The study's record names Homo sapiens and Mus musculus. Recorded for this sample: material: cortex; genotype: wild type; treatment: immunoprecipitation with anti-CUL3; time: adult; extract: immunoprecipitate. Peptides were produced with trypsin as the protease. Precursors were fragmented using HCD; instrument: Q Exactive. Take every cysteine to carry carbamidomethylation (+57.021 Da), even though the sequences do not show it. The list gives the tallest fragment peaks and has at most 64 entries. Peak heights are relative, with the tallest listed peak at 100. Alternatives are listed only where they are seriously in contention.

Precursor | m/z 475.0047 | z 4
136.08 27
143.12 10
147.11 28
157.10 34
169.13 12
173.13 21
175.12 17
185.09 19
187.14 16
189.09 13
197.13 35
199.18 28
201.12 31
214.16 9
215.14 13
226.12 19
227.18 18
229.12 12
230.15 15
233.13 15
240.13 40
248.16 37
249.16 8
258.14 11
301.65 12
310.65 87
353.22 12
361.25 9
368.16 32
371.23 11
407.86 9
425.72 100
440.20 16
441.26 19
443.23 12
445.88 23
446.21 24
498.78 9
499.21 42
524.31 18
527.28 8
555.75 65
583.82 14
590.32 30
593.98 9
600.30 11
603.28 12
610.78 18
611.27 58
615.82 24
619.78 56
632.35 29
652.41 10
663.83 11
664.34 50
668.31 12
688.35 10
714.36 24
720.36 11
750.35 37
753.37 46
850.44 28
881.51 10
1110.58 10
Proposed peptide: VEKITSEGGDGATKYITK, probability 0.99
PTMs: none | Formula: C82H137N21O30 | Precursor mass error: +3.0 ppm | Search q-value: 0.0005 | Precursor neutral mass: 1895.990 Da | Order not shown by the fragments: V1-E2, K3-I4, S6-E7, G11-T13
Annotation: Y immonium at 136.08, y1 at 147.11, a2 at 201.12, b2 at 229.12, y2-H2O at 230.15, y2 at 248.16, y3 at 361.25, y8++ at 441.26, y9++ at 498.78, y4 at 524.31, y10++ at 527.28, y5 at 652.41, y13++ at 663.83, y14++ at 714.36, y8 at 881.51, y11 at 1110.58